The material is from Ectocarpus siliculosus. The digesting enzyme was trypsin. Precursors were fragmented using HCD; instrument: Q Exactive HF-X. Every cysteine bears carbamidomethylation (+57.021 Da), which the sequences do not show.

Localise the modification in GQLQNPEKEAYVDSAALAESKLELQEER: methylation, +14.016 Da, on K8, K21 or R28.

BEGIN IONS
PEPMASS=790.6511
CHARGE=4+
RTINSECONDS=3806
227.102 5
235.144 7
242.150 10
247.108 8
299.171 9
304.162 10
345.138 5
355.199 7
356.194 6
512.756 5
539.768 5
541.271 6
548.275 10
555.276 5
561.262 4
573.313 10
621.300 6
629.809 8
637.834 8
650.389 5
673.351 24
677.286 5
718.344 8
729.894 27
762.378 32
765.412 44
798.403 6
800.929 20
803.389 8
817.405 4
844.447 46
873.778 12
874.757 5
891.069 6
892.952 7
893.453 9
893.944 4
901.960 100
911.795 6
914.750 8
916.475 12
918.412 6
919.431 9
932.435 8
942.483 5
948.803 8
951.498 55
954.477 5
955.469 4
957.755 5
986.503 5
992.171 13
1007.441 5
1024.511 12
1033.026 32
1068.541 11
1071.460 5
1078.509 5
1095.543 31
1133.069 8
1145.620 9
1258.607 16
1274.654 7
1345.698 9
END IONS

The position is K21, as in GQLQNPEKEAYVDSAALAESK(+14.02)LELQEER. What is seen for y2+ at 304.162, y6+ at 803.389 and y7+ at 916.475 fits K21 and does not fit R28. The site that agrees with y15++ at 844.447, y16++ at 901.960 and y17++ at 951.498 is K21 and not K8.

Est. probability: 99%
Assigned peaks: 227.10 (internal-PE), 242.15 (internal-QL), 299.17 (b3+), 304.16 (y2+), 345.14 (internal-DSAA), 355.20 (internal-PEK), 356.19 (internal-LQN), 512.76 (b9++), 539.77 (b10-NH3++), 541.27 (b5+), 548.28 (b10++), 555.28 (internal-PEKEA), 561.26 (y4+), 573.31 (y9++), 621.30 (b6-NH3+), 629.81 (b11++), 637.83 (y10++), 673.35 (y11++), 718.34 (internal-PEKEAY), 729.89 (y12++), 765.41 (y13++), 798.40 (y21+++), 800.93 (y14++), 803.39 (y6+), 844.45 (y15++), 873.78 (y23+++), 892.95 (y16-H2O++), 893.45 (y16-NH3++), 901.96 (y16++), 911.80 (y24+++), 916.48 (y7+), 942.48 (y17-H2O++), 951.50 (y17++), 954.48 (y25+++), 992.17 (y26+++), 1024.51 (b9+), 1033.03 (y18++), 1068.54 (y19++), 1078.51 (b10-NH3+), 1095.54 (b10+), 1133.07 (y20++), 1145.62 (y9+), 1258.61 (b11+), 1274.65 (y10+), 1345.70 (y11+)